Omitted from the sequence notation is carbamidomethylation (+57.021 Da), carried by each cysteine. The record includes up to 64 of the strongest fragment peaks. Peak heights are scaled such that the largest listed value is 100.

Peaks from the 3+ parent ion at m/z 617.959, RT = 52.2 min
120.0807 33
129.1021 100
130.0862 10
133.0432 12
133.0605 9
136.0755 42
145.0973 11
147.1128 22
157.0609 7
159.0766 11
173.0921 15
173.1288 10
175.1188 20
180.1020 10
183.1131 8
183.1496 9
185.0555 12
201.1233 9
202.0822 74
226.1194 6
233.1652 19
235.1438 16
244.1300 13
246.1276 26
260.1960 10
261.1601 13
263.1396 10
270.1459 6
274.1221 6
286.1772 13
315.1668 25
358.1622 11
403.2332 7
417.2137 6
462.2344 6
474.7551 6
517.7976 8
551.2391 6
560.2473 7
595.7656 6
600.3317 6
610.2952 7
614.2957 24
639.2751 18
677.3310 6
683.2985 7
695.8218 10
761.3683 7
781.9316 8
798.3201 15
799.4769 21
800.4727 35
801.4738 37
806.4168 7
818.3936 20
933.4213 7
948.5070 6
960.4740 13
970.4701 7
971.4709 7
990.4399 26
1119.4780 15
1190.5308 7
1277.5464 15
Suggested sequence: SNIFISAEGDGFGSSHAR
Confidence in the match: 0.99
Modified residues: none | Matched intensity: 34% | Cleavages seen: 12 of 17 | From protein: Complement C4B (Chido/Rodgers blood group) (LOC127366977, A0A8C4ES51) | Location: 960-977 | Protein's organism: Dicentrarchus labrax | Neutral mass: 1850.855 Da
Peaks accounted for: {"175.1188": "y1", "614.2957": "y6", "761.3683": "y7", "818.3936": "y8", "933.4213": "y9", "990.4399": "y10", "1119.4780": "y11", "560.2473": "y11++", "1190.5308": "y12", "595.7656": "y12++", "1277.5464": "y13", "639.2751": "y13++", "695.8218": "y14++", "202.0822": "b2", "315.1668": "b3", "462.2344": "b4", "551.2391": "y11-H2O++", "185.0555": "b2-NH3", "120.0807": "imm. F"}

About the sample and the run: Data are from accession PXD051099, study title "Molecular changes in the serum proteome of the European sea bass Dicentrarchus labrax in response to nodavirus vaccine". The sample analysed here came from Dicentrarchus labrax. The enzyme used for digestion was trypsin. Spectrometer: Orbitrap Exploris 480.